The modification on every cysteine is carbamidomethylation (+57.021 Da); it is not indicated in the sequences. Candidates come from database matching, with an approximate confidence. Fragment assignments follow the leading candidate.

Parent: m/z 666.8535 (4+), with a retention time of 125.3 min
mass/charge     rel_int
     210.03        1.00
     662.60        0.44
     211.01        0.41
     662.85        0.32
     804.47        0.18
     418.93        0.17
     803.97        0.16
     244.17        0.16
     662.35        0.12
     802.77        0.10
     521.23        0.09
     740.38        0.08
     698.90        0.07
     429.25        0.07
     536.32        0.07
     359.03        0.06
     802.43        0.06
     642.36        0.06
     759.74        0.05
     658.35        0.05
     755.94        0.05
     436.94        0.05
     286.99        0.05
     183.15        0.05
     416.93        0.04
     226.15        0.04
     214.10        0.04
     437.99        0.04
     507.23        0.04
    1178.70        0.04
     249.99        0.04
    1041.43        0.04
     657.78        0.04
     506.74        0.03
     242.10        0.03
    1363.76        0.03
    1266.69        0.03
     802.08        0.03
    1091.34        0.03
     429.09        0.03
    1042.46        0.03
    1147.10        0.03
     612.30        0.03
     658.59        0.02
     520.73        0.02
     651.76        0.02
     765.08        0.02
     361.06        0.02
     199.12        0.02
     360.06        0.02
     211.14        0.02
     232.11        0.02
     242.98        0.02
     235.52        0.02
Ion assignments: 244.17 -> y2+ +PK, 429.25 -> y4+ +GQ, 642.36 -> y12++, 698.90 -> y13++ +L, 803.97 -> y15++ +PL, 536.32 -> y15+++, 759.74 -> y20+++, 802.43 -> y21+++ +K, 1147.10 -> b20++, 226.15 -> y2-H2O+, 1266.69 -> y12-NH3+, 242.10 -> b2-H2O+, 1041.43 -> b8-NH3+, 520.73 -> b8-H2O++, 521.23 -> b8-NH3++, 232.11 -> a2+, 662.35 -> parent-H2O++++, 662.60 -> parent-NH3++++, 662.85 -> parent-NH3++++ isotope, 804.47 -> y15++ isotope
Ranking:
1. QMKFEQEHPLLASALRQLDGQPK: very likely
PTMs: none | Calculated monoisotopic mass: 2663.3854 Da | Precursor error: -0.2 ppm | Intensity explained: 43% | Cleavages seen: 8 of 22 | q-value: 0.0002 | Precursor neutral mass: 2663.385 Da

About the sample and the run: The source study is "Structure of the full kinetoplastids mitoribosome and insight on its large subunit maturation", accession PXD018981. The study covers Leishmania tarentolae and Trypanosoma cruzi cruzi. Proteins were cut into peptides with trypsin. Run on Q Exactive.